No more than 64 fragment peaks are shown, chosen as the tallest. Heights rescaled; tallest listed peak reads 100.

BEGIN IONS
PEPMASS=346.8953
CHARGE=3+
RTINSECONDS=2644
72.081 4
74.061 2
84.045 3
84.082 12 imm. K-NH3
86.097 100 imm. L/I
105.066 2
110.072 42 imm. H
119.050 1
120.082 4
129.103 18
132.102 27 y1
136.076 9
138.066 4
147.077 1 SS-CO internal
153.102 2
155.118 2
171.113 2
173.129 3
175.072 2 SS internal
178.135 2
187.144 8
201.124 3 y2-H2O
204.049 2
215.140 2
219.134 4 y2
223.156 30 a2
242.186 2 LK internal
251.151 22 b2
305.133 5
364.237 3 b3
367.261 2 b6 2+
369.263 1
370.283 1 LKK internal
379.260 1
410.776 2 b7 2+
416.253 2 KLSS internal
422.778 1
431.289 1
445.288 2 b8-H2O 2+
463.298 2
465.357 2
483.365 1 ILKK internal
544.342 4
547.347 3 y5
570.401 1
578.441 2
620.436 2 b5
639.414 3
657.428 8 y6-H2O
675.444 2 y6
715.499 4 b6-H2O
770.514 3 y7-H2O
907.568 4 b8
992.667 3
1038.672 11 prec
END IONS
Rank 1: HILKKLSSL
Confidence in the match: 0.99
Lower-ranked matches: none in contention
Modifications: none; Monoisotopic mass: 1037.6597 Da; Intensity explained: 75%; Source protein: Little elongation complex subunit 2 (ICE2, Q659A1); Taxon: Homo sapiens; Measured neutral mass: 1037.664 Da

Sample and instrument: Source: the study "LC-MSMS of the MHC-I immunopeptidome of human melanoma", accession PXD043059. Sample: Homo sapiens. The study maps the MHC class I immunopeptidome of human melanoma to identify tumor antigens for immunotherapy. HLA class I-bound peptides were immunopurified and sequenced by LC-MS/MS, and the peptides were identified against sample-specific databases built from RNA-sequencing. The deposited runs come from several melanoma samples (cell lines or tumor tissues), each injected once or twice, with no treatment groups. Sample details: extract: MHC class I immunoprecipitated peptides. The peptides under study were measured in the absence of a protease digestion step. Acquisition was done on orbitrap.